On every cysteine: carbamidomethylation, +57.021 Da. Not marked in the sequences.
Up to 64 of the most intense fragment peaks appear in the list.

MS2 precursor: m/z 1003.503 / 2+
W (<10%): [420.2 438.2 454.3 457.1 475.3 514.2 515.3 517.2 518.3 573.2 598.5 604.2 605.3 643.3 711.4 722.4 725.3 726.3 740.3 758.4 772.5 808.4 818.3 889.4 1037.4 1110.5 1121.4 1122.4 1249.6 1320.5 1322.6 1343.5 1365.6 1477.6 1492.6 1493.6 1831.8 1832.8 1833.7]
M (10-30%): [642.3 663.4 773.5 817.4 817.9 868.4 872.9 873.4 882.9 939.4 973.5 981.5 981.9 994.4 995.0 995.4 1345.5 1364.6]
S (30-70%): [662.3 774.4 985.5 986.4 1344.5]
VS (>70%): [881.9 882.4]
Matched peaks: {"514.2": "y4", "642.3": "y6", "868.4": "y8", "817.4": "y14^2+", "881.9": "y15^2+", "939.4": "y16^2+", "1037.4": "b8", "1364.6": "b11", "711.4": "b12^2+", "1492.6": "b13", "1831.8": "b16", "1322.6": "y12-17", "872.9": "y15-18^2+", "518.3": "b4-18", "1121.4": "b9-17", "740.3": "a6", "1110.5": "a9", "994.4": "prec-18^2+", "515.3": "y4 isotope", "643.3": "y6 isotope", "1122.4": "b9-17 isotope", "1365.6": "b11 isotope", "1493.6": "b13 isotope", "1832.8": "b16 isotope"}
Sequences that fit:
  KDEYMTLRTPEGAPLER (confident, 99%)
Mods: none
Calculated monoisotopic mass: 2004.9939 Da
Matched intensity: 37%
Protein match: Trigger factor (tig, A0A1E7YNJ0)
Organism: Acidithiobacillus caldus
Observed mass: 2004.991 Da
Residues whose order the peaks leave open: Y4-R8, P10-E11, P14-E16

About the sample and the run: The biological source of the sample is Acidithiobacillus caldus. Experimental condition: material: planktonic cells. Protein digestion was performed with trypsin. The measurements were made on LTQ Orbitrap Elite. Fragment tolerance: 0.5 m/z.